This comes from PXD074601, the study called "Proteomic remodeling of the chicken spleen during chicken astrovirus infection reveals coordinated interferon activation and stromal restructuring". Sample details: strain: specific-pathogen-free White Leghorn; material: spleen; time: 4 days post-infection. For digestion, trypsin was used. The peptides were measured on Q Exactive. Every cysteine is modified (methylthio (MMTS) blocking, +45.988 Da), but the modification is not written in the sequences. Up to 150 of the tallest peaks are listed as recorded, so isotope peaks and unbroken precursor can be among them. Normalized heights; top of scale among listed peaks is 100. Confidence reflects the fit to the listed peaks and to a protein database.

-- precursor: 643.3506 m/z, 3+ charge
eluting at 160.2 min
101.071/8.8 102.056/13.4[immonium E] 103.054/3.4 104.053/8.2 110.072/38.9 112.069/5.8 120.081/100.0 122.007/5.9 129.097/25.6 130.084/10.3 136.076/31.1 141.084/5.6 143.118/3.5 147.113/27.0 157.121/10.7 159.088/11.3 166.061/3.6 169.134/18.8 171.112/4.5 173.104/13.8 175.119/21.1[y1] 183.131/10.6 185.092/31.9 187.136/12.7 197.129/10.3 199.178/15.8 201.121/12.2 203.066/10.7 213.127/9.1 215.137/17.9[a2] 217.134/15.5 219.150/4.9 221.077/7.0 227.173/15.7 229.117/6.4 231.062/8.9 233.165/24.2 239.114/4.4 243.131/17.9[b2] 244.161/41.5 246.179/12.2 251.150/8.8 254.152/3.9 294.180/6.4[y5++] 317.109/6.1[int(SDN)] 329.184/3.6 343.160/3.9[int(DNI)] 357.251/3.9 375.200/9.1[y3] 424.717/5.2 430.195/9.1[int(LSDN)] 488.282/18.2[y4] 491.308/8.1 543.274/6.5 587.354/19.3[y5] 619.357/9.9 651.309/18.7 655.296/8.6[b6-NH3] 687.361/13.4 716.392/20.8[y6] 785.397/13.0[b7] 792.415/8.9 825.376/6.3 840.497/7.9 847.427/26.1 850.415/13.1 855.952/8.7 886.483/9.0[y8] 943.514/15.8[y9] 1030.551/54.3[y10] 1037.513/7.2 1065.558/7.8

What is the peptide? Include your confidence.
- LELSDNIISGGLEVLAER (confident, 99%)

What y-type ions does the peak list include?
y1, y3, y4, y5, y6, y8, y9 and y10.

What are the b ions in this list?
b2 and b7.